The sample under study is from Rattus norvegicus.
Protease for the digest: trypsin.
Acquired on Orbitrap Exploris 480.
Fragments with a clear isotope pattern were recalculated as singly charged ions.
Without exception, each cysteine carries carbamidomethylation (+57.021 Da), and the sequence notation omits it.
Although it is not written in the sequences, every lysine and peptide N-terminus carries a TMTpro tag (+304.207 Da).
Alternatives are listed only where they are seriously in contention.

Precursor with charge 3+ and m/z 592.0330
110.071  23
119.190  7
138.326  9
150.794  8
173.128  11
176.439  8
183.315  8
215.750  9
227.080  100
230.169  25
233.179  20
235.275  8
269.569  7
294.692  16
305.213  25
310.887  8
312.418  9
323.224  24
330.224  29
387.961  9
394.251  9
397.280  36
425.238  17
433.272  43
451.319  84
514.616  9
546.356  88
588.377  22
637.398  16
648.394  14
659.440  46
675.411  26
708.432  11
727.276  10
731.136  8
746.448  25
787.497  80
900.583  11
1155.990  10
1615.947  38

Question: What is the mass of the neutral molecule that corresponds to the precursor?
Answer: The value is 1773.077 Da, the product of (m/z − 1.00728) and 3.

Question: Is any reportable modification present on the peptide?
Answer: Modifications to report: none.

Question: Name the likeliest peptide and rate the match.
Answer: QILQLQASHK [99%]

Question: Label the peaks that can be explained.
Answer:
b2	546.36
y1	451.32
b4	787.50
b3	659.44
b1	433.27
y3	675.41
whole tag	305.21
y4	746.45
H immonium	110.07
y2	588.38
y2²⁺	294.69
b5	900.58

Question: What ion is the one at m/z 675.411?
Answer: At m/z 675.411: y3, corresponding to the last 3 residues (SHK), charge 1+.

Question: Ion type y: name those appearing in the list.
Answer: y1, y2, y3 and y4.

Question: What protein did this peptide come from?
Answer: Ribosome-binding protein 1 (Rrbp1, F1M853), residues 915 to 924.